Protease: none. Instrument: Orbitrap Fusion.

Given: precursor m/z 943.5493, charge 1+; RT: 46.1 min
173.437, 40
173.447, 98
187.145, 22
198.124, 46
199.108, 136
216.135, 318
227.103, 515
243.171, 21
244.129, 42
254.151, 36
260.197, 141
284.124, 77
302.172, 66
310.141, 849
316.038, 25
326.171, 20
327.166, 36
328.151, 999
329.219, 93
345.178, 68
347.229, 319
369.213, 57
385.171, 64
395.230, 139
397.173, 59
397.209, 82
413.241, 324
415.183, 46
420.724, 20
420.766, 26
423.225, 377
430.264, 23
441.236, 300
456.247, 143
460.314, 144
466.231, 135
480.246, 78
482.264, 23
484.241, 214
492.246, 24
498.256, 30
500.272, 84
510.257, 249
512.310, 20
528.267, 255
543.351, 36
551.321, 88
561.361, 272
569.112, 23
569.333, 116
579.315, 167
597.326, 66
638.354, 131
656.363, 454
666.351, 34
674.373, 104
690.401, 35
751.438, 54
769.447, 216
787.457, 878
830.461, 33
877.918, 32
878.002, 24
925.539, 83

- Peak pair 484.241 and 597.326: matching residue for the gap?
  Measured gap 113.085 versus residue mass 113.084: a match to leucine or isoleucine (L/I).

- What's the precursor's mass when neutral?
  942.542 Da, found by subtracting 1.00728 from the m/z and multiplying the difference by 1.

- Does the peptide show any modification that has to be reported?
  No, none to report.

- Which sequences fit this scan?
  * GVPETISKL, 99%

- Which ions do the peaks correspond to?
  254.151	b3
260.197	y2
302.172	int(TIS)
310.141	int(PET-H2O)
326.171	int(VPE)
328.151	int(PET)
329.219	y3-H2O
347.229	y3
430.264	int(TISK)
441.236	int(PETI)
456.247	a5
460.314	y4
466.231	b5-H2O
484.241	b5
528.267	int(PETIS)
543.351	y5-H2O
561.361	y5
569.333	a6
579.315	b6-H2O
597.326	b6
656.363	int(PETISK)
666.351	b7-H2O
690.401	y6
769.447	y7-H2O
787.457	y7
925.539	precursor-H2O

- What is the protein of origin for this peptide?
  Phospholipid-transporting ATPase IC (ATP8B1, O43520), residues 713 to 721; the same sequence is also encoded elsewhere (other genes: 1).

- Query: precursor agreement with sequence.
  Theory gives m/z 943.5459; the error is then +3.6 ppm.

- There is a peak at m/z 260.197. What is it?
  m/z: 260.197 | Ion: y2 | Description: the last 2 residues (KL), charge 1+

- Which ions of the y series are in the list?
  y2, y3, y4, y5, y6 and y7.